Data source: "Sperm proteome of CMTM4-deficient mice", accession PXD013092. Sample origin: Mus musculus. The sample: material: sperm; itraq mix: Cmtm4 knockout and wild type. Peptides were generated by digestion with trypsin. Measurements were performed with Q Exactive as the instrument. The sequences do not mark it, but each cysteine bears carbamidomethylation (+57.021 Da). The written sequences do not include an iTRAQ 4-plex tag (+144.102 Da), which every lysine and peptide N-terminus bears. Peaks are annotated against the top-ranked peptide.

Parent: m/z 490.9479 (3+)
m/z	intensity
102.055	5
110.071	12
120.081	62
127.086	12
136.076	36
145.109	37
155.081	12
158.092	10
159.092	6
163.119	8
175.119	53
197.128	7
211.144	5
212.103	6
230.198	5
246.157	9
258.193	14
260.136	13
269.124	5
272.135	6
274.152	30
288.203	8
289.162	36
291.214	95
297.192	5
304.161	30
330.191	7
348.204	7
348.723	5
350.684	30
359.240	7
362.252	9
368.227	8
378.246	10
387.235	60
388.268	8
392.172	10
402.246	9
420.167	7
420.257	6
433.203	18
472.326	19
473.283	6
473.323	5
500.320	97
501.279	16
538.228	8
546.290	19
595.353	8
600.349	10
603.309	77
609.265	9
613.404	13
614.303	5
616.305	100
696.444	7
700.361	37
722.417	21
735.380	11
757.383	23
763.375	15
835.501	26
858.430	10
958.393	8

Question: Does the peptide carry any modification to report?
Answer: No.

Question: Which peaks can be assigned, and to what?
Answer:
102.055  imm. E
127.086  internal GP-CO
145.109  cleaved tag
155.081  internal GP
158.092  y1-NH3
175.119  y1
212.103  internal GPG
246.157  a1
274.152  b1
304.161  y2
350.684  y6++
359.240  a2
387.235  b2
433.203  y3
472.326  a3
500.320  b3
546.290  y4
603.309  y5
613.404  b4
696.444  b5-H2O
700.361  y6
757.383  y7
858.430  y8

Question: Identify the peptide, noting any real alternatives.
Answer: ELLLTGPGLEER
Estimated probability: 0.99

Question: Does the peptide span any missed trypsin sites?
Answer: No, none.